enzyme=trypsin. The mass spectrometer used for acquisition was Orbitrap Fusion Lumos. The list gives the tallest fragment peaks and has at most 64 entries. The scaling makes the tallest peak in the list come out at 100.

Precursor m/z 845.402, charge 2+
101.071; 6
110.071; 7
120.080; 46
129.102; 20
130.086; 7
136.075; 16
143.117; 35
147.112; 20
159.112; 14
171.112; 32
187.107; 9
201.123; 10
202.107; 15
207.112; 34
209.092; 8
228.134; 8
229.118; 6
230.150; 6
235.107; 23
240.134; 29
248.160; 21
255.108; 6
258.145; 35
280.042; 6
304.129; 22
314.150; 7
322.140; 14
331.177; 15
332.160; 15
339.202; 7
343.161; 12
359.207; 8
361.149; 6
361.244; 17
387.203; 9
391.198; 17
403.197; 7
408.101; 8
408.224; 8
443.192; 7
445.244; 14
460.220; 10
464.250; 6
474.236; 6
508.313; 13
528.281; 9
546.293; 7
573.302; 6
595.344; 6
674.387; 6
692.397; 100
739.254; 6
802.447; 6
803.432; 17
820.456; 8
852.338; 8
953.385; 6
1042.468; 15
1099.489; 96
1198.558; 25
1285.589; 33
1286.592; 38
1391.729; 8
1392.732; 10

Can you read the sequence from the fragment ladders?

A precursor at m/z 845.402 with charge 2+ means a neutral mass of 1688.789 Da.

y series, C-terminal end first, starting from the mass of water plus a proton (19.018):
y1 147.112: +128.094 = K
y2 248.160: +101.048 = T
y3 361.244: +113.084 = L/I
y4 508.313: +147.069 = F
y5 595.344: +87.031 = S
y6 692.397: +97.053 = P
y7 820.456: +128.059 = Q
y8 1042.468: +222.012 = C(+119.00)
y9 1099.489: +57.021 = G
y10 1198.558: +99.069 = V
y11 1285.589: +87.031 = S
Spacing between the final y ion and MH+: 404.21 = a gap, left open

In the b series, reading runs from the N-terminus and begins at a proton (1.007):
b2 171.112: +170.105 = possibly A + V, or G + L/I
b3 258.145: +87.033 = S

From b 258.145, y 1285.589 and the neutral mass: 147.07 = F

From these steps alone: [gap 170.105]SFSVGC(+119.00)QPSFLTK. Mass does not tell L from I, so L stands for either.

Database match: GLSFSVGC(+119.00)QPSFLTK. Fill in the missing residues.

170.105 Da is GL, whose residues add up to 170.106.
Its calculated mass is 1688.790 Da, and the precursor gives 1688.789.

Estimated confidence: 0.90
Peaks accounted for: imm(Q) = 101.07 | imm(F) = 120.08 | y1-18 = 129.10 | y1-17 = 130.09 | a2 = 143.12 | y1 = 147.11 | int(SV-28) = 159.11 | b2 = 171.11 | int(SV) = 187.11 | int(LS) = 201.12 | int(SF-28) = 207.11 | a3 = 230.15 | int(SF) = 235.11 | b3-18 = 240.13 | y2 = 248.16 | b3 = 258.15 | int(GC(+119.00)) = 280.04 | int(SFS-18) = 304.13 | int(PSF-18) = 314.15 | int(SFS) = 322.14 | int(PSF) = 332.16 | y3 = 361.24 | b4-18 = 387.20 | int(FSVG) = 391.20 | int(GC(+119.00)Q) = 408.10 | int(PSFL) = 445.24 | int(QPSF) = 460.22 | b5-18 = 474.24 | y4 = 508.31 | int(PSFLT) = 546.29 | b6-18 = 573.30 | y5 = 595.34 | y6-18 = 674.39 | y6 = 692.40 | y7-18 = 802.45 | y7-17 = 803.43 | y7 = 820.46 | b8-18 = 852.34 | y8 = 1042.47 | y9 = 1099.49 | y10 = 1198.56 | y11 = 1285.59 | y11 iso1 = 1286.59